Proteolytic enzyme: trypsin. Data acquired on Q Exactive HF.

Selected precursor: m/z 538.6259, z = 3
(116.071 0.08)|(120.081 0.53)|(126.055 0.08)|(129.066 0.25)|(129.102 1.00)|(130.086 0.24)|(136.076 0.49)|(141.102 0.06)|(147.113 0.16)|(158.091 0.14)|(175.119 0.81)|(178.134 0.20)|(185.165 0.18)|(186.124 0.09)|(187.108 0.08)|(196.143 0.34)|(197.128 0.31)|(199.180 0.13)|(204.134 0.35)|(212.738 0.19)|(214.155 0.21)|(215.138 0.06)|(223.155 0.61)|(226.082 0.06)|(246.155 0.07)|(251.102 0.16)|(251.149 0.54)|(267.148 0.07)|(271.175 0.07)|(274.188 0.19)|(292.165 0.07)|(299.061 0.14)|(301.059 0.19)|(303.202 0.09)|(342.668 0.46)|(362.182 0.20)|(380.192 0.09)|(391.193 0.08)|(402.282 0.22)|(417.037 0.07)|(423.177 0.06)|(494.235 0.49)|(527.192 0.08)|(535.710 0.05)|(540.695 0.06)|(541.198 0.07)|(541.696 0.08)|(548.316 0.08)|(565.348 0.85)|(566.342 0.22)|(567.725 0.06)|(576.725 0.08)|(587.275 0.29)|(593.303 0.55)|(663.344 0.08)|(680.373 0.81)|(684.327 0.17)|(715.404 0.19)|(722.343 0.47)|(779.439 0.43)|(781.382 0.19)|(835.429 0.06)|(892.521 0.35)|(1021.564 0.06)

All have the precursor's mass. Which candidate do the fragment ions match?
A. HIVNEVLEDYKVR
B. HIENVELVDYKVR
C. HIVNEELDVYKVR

Answer: B
The b and y ions that match come to 8 for A, 14 for B and 11 for C.

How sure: 0.99
Marked peaks:
175.119 → y1+
274.188 → y2+
402.282 → y3+
565.348 → y4+
680.373 → y5+
779.439 → y6+
892.521 → y7+
1021.564 → y8+
251.149 → b2+
380.192 → b3+
494.235 → b4+
593.303 → b5+
722.343 → b6+
835.429 → b7+
158.091 → y1-NH3+
548.316 → y4-NH3+
663.344 → y5-NH3+
362.182 → b3-H2O+
223.155 → a2+
292.165 → int YK
136.076 → imm(Y)